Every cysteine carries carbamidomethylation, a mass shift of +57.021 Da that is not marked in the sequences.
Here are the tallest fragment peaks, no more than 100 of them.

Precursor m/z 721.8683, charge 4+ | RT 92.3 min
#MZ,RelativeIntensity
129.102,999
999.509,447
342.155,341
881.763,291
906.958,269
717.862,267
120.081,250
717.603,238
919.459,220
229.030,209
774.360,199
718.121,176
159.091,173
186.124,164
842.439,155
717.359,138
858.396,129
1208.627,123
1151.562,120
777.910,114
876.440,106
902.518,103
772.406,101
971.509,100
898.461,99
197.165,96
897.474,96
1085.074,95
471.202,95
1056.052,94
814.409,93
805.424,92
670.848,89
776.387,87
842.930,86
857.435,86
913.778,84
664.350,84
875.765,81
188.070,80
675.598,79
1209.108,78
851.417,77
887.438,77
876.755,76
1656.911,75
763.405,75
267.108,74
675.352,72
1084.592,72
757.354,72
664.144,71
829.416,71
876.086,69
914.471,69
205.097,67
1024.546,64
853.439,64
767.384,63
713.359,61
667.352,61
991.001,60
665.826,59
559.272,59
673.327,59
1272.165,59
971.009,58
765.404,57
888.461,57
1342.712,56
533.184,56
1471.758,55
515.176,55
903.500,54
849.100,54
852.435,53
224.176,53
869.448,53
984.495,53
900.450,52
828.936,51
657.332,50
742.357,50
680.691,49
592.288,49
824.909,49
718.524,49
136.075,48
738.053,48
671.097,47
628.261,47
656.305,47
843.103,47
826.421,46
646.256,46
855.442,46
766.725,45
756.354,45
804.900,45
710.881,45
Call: KLSDDNTIGKEEIQQRLAQFVEHW (confidence 0.99)
PTMs: none
Precursor mass error: -2.6 ppm
Explained intensity: 42%
Cleavages seen: 17 of 23
Protein: Spectrin alpha chain, non-erythrocytic 1 (SPTAN1, Q13813)
Protein's organism: Homo sapiens
Marked peaks: immonium F at 120.081, immonium W at 159.091, internal-GK at 186.124, y1 at 205.097, b2-H2O at 224.176, internal-EH at 267.108, y2 at 342.155, y3 at 471.202, b5 at 559.272, y10²⁺ at 657.332, b12²⁺ at 665.826, b18³⁺ at 680.691, b13-H2O²⁺ at 713.359, parent-H2O⁴⁺ at 717.359, parent-NH3⁴⁺ at 717.603, y18³⁺ at 738.053, b7-H2O at 756.354, b20³⁺ at 772.406, b7 at 774.360, y12²⁺ at 777.910, b21³⁺ at 805.424, y20³⁺ at 814.409, y13²⁺ at 842.439, y22³⁺ at 881.763, b8 at 887.438, y14²⁺ at 906.958, y23³⁺ at 919.459, y15²⁺ at 971.009, y15²⁺+i at 971.509, y16-NH3²⁺ at 991.001, y16²⁺ at 999.509, y17²⁺ at 1056.052, b22²⁺ at 1272.165

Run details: Species sampled: Homo sapiens. Sample details: material: frontal cortex; clinical group: Alzheimer's disease. enzyme=Lys-N. Peptides were fragmented with HCD and the spectra were recorded on Orbitrap Eclipse.